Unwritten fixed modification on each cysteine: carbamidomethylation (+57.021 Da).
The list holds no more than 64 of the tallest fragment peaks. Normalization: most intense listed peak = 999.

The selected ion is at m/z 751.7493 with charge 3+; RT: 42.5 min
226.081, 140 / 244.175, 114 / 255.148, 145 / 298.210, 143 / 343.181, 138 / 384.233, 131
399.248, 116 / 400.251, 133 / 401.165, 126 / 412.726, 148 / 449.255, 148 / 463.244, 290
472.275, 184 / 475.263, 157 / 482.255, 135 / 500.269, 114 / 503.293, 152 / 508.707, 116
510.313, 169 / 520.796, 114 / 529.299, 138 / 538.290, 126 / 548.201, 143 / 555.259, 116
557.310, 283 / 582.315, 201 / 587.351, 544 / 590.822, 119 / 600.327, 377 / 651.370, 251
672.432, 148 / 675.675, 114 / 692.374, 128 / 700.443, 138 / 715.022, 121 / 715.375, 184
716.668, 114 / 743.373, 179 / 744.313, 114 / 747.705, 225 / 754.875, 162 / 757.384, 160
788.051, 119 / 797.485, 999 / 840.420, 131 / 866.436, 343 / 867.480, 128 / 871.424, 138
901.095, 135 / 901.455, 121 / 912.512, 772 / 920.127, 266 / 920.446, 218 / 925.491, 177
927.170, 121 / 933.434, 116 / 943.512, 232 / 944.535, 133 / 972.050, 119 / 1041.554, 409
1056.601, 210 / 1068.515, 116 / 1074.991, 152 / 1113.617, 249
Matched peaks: 587.35 [y5]; 700.44 [y6]; 797.49 [y7]; 399.25 [y7^2]; 912.51 [y8]; 1041.55 [y9]; 600.33 [b6]; 943.51 [b9]; 1056.60 [b10]; 1113.62 [b11]; 557.31 [b11^2]; 590.82 [y11-NH3^2]; 582.32 [b6-H2O]; 412.73 [b8-H2O^2]; 925.49 [b9-H2O]; 401.17 [internal GVED]
Possible identities:
* KAATEVLETLGVEDPILDIAR, 0.90
Formula: C99H169N25O34; Monoisotopic mass: 2252.2264 Da; Precursor error: -0.1 ppm; Share of listed intensity explained: 41%; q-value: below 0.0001

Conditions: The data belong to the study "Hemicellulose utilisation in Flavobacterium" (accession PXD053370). Sampled organism(s): Flavobacterium sp. F52. Sample details: strain: DSM2064 (UW101); material: whole cells; medium: minimal A medium with xyloglucan. Cleaved with trypsin. Instrument used: Orbitrap Fusion.